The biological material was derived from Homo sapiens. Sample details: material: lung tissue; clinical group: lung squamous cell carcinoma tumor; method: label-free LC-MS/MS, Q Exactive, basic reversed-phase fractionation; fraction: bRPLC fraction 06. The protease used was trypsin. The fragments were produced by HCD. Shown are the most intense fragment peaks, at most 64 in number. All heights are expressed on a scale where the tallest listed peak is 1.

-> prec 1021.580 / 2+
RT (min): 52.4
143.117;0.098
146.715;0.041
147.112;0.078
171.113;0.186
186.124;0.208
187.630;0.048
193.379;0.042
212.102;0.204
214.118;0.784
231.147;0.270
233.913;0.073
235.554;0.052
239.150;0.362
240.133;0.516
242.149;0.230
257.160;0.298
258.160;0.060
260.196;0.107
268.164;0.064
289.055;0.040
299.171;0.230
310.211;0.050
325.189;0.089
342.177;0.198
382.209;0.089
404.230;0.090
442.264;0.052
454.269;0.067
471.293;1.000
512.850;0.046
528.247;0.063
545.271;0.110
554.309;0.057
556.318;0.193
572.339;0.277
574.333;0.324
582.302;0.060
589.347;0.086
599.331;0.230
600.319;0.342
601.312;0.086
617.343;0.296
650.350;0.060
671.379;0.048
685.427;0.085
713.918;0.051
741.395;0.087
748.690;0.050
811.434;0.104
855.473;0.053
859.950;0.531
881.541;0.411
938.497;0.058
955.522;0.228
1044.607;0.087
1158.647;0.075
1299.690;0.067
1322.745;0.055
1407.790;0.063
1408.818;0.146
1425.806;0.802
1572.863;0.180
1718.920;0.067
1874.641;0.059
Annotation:
147.11  y1
260.20  y2
471.29  y4
572.34  y5
685.43  y6
881.54  y8
1044.61  y9
1158.65  y10
1425.81  y13
1572.86  y14
214.12  b2
342.18  b3
617.34  b5
454.27  y4-17
1407.79  y13-18
599.33  b5-18
600.32  b5-17
186.12  a2
589.35  a5
143.12  int(GI-28)
171.11  int(GI)
212.10  int(PN)
242.15  int(IQ)
257.16  int(QK)
268.16  int(PGI)
310.21  int(PVL)
325.19  int(PNL)
382.21  int(PGIN)
404.23  int(QKF)
545.27  int(PGINY)
Candidate peptides:
- [+43.0058]-GIQKFPGINYPVLTPNLK (confidence 99%)
Modifications: carbamylation on the N-terminus
Formula: C96H152N24O25
Calculated monoisotopic mass: 2041.1360 Da
Intensity explained: 62%
Bonds covered: 12 of 17
Protein: Hydroxymethylglutaryl-CoA lyase, mitochondrial (HMGCL, P35914)
Location: 94-111
Organism: Homo sapiens
Neutral mass: 2041.145 Da